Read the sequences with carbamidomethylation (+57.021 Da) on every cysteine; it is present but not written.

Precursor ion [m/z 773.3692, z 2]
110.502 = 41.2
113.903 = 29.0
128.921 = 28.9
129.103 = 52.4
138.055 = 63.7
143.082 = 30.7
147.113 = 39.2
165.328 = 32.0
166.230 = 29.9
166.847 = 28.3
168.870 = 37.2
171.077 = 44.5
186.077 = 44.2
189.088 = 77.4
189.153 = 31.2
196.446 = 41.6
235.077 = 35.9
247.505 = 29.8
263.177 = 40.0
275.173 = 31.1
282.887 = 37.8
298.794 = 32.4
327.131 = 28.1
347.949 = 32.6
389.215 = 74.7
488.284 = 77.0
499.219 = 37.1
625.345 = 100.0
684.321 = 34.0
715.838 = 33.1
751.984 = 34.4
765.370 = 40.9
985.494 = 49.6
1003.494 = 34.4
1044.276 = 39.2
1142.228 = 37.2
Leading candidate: TSEGSVNM[+15.9949]VHVNQK
Conf.: confident
Modified residues: oxidation on M8 | Molecular formula: C62H104N20O24S | Precursor error: -0.9 ppm | Share of listed intensity explained: 36% | Bonds covered: 7 of 13 | Order not fixed by the main ion series: T1-S2, E3-V6, N7-V9
Peak annotations: 625.345 is y5 | 189.088 is b2 | 488.284 is y4 | 389.215 is y3 | 129.103 is y1-H2O | 985.494 is y8 | 171.077 is b2-H2O | 147.113 is y1 | 275.173 is y2

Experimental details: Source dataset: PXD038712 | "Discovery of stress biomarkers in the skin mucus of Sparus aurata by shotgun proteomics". Derived from Sparus aurata. Gilthead seabream were exposed to mild and more intense levels of different stressors (overcrowding, repeated net-handling, hypoxia) in triplicate tanks, with four fish per tank sampled. Skin mucus proteomes were profiled by shotgun proteomics to find minimally invasive stress biomarkers and stress-related pathway changes. Peptides were generated by digestion with trypsin. The data come from Q Exactive.